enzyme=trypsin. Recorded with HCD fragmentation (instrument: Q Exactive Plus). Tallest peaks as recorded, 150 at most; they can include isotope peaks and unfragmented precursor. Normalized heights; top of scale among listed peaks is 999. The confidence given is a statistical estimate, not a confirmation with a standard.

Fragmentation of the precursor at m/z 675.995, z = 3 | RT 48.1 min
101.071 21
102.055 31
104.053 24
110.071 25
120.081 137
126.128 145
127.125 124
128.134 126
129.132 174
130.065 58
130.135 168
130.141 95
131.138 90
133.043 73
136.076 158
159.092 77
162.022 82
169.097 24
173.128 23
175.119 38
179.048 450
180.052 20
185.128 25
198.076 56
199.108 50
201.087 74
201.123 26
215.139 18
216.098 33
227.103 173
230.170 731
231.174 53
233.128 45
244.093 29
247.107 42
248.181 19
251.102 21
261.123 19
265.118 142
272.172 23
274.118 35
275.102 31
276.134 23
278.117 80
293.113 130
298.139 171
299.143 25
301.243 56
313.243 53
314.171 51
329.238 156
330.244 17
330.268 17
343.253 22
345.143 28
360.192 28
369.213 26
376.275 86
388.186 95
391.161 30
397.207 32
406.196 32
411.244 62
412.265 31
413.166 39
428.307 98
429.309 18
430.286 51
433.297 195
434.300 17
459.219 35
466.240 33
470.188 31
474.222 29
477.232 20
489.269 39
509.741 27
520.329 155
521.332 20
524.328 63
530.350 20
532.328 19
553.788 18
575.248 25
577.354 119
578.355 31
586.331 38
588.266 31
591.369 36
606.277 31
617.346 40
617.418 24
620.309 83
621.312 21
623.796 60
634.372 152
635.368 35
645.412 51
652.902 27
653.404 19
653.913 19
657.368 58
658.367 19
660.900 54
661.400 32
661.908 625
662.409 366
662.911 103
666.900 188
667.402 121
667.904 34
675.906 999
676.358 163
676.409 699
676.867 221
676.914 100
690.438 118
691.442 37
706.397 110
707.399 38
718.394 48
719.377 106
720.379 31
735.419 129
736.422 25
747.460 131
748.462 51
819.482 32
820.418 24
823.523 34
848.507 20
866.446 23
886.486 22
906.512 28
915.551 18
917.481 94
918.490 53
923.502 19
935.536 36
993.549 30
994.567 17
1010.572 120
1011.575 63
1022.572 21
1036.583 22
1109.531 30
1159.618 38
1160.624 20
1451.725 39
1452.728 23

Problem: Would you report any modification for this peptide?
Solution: Yes, it carries a TMT 6/10/11-plex tag on the N-terminus and carbamidomethylation on C16.

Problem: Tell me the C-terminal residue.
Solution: Cysteine (C).

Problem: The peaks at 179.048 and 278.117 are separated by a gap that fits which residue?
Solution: The step is 99.069; valine (V) has residue mass 99.068 and matches it.

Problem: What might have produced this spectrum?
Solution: {"[TMT6plex]-TVFIGPAEDYEPEAVC[Carbamidomethyl]": 0.95}

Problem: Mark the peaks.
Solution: 230.170 cleaved tag, 179.048 y1, 129.132 reporter, 130.135 reporter, 136.076 Y immonium, 126.128 reporter, 120.081 F immonium, 747.460 b5, 128.134 reporter, 127.125 reporter, 577.354 b3, 690.438 b4, 130.141 reporter, 131.138 reporter, 278.117 y2, 133.043 C(cam) immonium, 231.174 cleaved tag isotope, 748.462 b5 isotope, 430.286 b2, 1451.725 b11, 1159.618 b9, 691.442 b4 isotope, 578.355 b3 isotope, 102.055 E immonium, 575.248 y5, 1452.728 b11 isotope, 180.052 y1 isotope, 1160.624 b9 isotope, 915.551 b7

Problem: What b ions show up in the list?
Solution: b2, b3, b4, b5, b7, b9 and b11.